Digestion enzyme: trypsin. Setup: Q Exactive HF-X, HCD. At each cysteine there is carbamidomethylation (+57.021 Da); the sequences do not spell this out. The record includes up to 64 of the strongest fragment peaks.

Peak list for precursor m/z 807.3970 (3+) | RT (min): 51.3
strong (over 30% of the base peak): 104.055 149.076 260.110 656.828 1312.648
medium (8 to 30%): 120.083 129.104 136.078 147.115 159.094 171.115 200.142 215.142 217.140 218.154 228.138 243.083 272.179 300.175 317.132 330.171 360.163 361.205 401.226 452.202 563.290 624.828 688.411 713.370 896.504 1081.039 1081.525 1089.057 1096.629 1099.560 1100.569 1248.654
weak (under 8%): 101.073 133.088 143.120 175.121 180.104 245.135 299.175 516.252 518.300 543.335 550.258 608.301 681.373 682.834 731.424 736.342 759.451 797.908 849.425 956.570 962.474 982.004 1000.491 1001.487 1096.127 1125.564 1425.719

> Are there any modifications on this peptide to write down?
Yes, namely oxidation on M12.

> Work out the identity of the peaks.
| m/z | ion |
|---|---|
| 147.12 | y1 |
| 218.15 | y2 |
| 518.30 | y5 |
| 688.41 | y7 |
| 759.45 | y8 |
| 896.50 | y9 |
| 608.30 | y12^2 |
| 1312.65 | y13 |
| 656.83 | y13^2 |
| 713.37 | y14^2 |
| 1081.04 | y20^2 |
| 260.11 | b2 |
| 317.13 | b3 |
| 129.10 | y1-18 |
| 200.14 | y2-18 |
| 1248.65 | y13-64 |
| 624.83 | y13-64^2 |
| 681.37 | y14-64^2 |
| 962.47 | y18-17^2 |
| 243.08 | b2-17 |
| 143.12 | int. GI-28 |
| 171.12 | int. GI |
| 215.14 | int. TL |
| 272.18 | int. LW-28 |
| 300.18 | int. LW |
| 330.17 | int. DTL |
| 401.23 | int. TLW |
| 516.25 | int. DTLW |
| 101.07 | imm. Q |
| 104.06 | imm. M |
| 136.08 | imm. Y |
| 159.09 | imm. W |

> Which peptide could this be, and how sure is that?
MQGYDTLWLPGM[Oxidation]DHAGIATQAK
Confidence: very high

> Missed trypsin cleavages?
None present.

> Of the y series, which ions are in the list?
y1, y2, y5, y7, y8, y9, y12, y13, y14 and y20.

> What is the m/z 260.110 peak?
That peak, m/z 260.110, is b2: the first 2 residues (MQ), charge 1+.

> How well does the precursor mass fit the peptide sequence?
With a calculated m/z of 807.3840, the error comes to +16.2 ppm.